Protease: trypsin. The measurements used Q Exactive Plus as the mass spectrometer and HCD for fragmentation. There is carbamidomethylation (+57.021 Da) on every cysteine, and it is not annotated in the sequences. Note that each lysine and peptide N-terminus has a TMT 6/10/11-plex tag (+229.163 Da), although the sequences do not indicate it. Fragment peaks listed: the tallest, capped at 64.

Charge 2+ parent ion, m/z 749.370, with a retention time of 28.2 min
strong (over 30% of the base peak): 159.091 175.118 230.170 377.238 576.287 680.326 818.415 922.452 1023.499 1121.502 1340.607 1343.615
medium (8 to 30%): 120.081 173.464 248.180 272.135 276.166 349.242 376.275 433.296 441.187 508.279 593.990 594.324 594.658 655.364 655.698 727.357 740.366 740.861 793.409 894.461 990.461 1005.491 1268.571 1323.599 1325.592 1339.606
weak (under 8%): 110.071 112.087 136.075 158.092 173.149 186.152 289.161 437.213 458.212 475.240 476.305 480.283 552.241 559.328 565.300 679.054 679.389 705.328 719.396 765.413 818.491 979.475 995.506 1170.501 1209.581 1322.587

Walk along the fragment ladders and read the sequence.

The precursor m/z of 749.370 at charge 2+ translates to a neutral mass of 1496.725 Da.

y ions read from the C-terminal end; the starting point is water plus a proton (19.018):
y1 175.118: +156.100 = R
y2 289.161: +114.043 = N
y3 475.240: +186.079 = W
y4 576.287: +101.047 = T
y5 705.328: +129.041 = E
y6 818.415: +113.087 = L/I
y8 990.461: +172.046 = a gap that could be D + G
y9 1121.502: +131.041 = M
Remaining mass between the last y ion and MH+: 376.23 = F with the terminal +229.16

The b ladder begins at 1.007 (a proton) and is read from the N-terminus:
b1 377.238: +376.231 = F with the terminal +229.16
b2 508.279: +131.041 = M
b3 565.300: +57.021 = G
b4 680.326: +115.026 = D
b5 793.409: +113.083 = L/I
b6 922.452: +129.043 = E
b7 1023.499: +101.047 = T
b8 1209.581: +186.082 = W
What remains between the final b ion and the whole peptide (MH+, less water)? 270.14 = a gap that could be N + R

The matched peptide reads FMGDIETWNR and has a calculated mass of 1496.728 Da. These steps cannot tell L from I.

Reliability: 0.99
Explained peaks:
Imm-R-NH3 112.087
Imm-F 120.081
y1-NH3 158.092
Imm-W 159.091
y1 175.118
intact tag 230.170
y2-NH3 272.135
y2 289.161
a1 349.242
b1 377.238
y3-NH3 458.212
y3 475.240
a2 480.283
b2 508.279
b3 565.300
y4 576.287
b4 680.326
y5 705.328
precursor-H2O++ 740.366
precursor-NH3++ 740.861
a5 765.413
b5 793.409
y6 818.415
a6 894.461
b6 922.452
y8 990.461
a7 995.506
b7-H2O 1005.491
b7 1023.499
y9 1121.502
b8 1209.581